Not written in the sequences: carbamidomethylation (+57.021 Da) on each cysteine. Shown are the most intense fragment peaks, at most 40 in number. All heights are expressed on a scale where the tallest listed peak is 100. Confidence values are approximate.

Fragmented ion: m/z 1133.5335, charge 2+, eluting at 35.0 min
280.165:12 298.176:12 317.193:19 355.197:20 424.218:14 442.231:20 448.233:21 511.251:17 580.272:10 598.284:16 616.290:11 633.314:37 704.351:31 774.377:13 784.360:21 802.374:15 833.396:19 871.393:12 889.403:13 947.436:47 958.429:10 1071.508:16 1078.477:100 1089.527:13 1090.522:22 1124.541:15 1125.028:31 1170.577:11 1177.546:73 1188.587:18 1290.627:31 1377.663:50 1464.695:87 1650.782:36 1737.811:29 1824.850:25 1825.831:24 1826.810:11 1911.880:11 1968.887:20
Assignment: SPLGSSSWSSLVMNEAGQMAAR
Confidence: 0.99
Theoretical neutral mass: 2265.0518 Da
Error: +0.3 ppm
Intensity explained: 94%
Bonds covered: 16 of 21
Protein's organism: Myxococcus xanthus
Identified fragments: 1078.477 y10, 1464.695 y14, 1177.546 y11, 1377.663 y13, 947.436 y9, 633.314 y6, 1650.782 y15, 1125.028 prec-NH3²⁺, 1290.627 y12, 704.351 y7, 1737.811 y16, 1824.850 y17, 784.360 b8-H2O, 448.233 y4, 442.231 b5, 1968.887 y19, 355.197 b4, 833.396 y8, 317.193 y3, 1188.587 b12, 511.251 b6-H2O, 1071.508 b11-H2O, 598.284 b7-H2O, 1124.541 prec-H2O²⁺, 802.374 b8, 424.218 b5-H2O, 774.377 a8, 1089.527 b11, 889.403 b9, 298.176 b3, 280.165 b3-H2O, 871.393 b9-H2O, 1911.880 y18, 616.290 b7, 1170.577 b12-H2O, 958.429 b10-H2O, 580.272 y11-H2O²⁺

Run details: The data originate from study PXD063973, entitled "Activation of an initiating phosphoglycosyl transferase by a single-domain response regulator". Sample origin: Myxococcus xanthus DK 1622. Conditions of this sample: strain: DK1622 background; material: cells. Proteolytic enzyme: trypsin. Mass spectrometer Orbitrap Exploris 480, fragmentation HCD.